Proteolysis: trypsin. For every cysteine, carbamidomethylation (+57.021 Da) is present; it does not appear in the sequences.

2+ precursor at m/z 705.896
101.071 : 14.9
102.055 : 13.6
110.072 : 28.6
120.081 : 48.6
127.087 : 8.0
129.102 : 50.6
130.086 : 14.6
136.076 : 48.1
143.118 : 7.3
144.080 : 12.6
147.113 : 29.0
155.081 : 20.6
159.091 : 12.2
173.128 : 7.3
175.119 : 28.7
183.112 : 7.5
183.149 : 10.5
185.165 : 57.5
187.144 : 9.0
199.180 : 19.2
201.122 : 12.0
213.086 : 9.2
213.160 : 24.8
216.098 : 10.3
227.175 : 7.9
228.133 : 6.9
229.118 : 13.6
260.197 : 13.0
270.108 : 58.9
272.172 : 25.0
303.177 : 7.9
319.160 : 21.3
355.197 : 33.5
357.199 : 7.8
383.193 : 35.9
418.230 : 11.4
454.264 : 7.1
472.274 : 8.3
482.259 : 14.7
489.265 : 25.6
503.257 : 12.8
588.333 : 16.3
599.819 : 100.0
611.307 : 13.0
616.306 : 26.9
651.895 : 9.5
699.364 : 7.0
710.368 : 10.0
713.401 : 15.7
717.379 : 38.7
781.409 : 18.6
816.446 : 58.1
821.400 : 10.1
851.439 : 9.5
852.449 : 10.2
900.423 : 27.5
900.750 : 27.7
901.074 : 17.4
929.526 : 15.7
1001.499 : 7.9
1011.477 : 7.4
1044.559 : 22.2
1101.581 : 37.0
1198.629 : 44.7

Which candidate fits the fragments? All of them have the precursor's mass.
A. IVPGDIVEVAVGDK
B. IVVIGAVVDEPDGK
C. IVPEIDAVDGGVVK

IVPGDIVEVAVGDK, listed as A.

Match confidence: 99%
Fragment annotation: 102.06 = imm. E, 129.10 = y(1)-H2O, 130.09 = y(1)-NH3, 147.11 = y(1), 185.17 = a(2), 213.16 = b(2), 228.13 = int(AVG), 270.11 = int(PGD), 319.16 = y(3), 383.19 = int(PGDI), 418.23 = y(4), 454.26 = a(5), 482.26 = b(5), 489.27 = y(5), 588.33 = y(6), 599.82 = y(12)++, 611.31 = int(PGDIVE), 699.36 = y(7)-H2O, 717.38 = y(7), 816.45 = y(8), 929.53 = y(9), 1044.56 = y(10), 1101.58 = y(11), 1198.63 = y(12)